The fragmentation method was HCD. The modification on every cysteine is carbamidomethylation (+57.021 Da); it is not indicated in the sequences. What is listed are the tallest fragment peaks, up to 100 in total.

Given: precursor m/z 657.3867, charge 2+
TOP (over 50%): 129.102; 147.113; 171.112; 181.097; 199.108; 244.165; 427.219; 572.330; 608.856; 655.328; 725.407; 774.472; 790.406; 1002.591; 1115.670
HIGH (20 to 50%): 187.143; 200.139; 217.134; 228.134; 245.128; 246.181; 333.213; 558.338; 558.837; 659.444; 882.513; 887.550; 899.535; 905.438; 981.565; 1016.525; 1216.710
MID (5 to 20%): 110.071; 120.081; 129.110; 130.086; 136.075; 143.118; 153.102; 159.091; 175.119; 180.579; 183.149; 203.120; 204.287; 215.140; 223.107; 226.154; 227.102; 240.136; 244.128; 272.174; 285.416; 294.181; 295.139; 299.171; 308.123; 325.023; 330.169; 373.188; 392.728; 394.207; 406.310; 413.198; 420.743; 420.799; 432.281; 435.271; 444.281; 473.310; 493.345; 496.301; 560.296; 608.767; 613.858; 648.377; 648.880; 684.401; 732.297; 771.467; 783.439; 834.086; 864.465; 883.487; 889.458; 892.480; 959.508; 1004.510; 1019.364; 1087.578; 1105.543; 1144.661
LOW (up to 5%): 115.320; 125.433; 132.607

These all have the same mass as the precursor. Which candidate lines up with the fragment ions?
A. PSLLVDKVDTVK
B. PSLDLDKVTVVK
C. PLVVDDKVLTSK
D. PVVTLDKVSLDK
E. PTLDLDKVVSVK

Candidate E. Matched b and y fragment ions: 4 for A, 5 for B, 3 for C, 3 for D and 17 for E.

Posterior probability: 99%
Interpreted peaks:
- 129.102: y1-H2O
- 130.086: y1-NH3
- 147.113: y1
- 171.112: a2
- 181.097: b2-H2O
- 187.143: int(TL-CO)
- 199.108: b2
- 215.140: int(TL)
- 244.128: int(DK)
- 246.181: y2
- 294.181: b3-H2O
- 333.213: y3
- 427.219: b4
- 432.281: y4
- 444.281: y8^2
- 558.338: y10^2
- 558.837: y10^2 iso1
- 608.856: y11^2
- 648.377: precursor-H2O^2
- 648.880: precursor-NH3^2
- 655.328: b6
- 659.444: y6
- 774.472: y7
- 887.550: y8
- 981.565: b9
- 1002.591: y9
- 1115.670: y10
- 1216.710: y11